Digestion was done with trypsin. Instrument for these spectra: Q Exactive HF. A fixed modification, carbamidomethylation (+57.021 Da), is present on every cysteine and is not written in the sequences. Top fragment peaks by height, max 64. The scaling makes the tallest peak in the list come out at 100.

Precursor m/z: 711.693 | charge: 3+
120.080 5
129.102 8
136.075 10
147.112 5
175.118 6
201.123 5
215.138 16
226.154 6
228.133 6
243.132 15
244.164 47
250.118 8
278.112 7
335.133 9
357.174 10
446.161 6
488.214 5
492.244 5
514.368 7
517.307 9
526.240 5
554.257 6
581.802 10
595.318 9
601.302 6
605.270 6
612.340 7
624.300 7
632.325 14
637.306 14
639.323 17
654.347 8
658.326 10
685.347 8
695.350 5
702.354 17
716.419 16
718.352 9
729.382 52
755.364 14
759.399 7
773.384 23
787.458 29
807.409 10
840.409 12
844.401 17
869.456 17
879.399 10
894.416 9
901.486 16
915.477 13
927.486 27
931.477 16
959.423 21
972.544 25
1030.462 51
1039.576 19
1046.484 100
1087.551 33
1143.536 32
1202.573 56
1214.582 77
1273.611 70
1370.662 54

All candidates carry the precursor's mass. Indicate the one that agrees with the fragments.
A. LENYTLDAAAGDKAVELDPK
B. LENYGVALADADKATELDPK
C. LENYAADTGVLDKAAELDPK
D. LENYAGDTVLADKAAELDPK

B, that is, LENYGVALADADKATELDPK. b and y ions matched to peaks: 5 for A, 13 for B, 5 for C and 5 for D.

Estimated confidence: secure
Ions assigned: 129.102 y1-H2O, 136.075 immonium Y, 147.112 y1, 215.138 a2, 226.154 y2-H2O, 228.133 int GVA, 243.132 b2, 244.164 y2, 250.118 int NY-CO, 278.112 int NY, 335.133 int NYG, 357.174 b3, 601.302 y5, 637.306 y12++, 658.326 b6-H2O, 685.347 y6-NH3, 702.354 y6, 729.382 y14++, 773.384 y7, 807.409 y16++, 901.486 y8, 931.477 b9, 1046.484 b10, 1087.551 y10, 1202.573 y11, 1214.582 b12-H2O, 1273.611 y12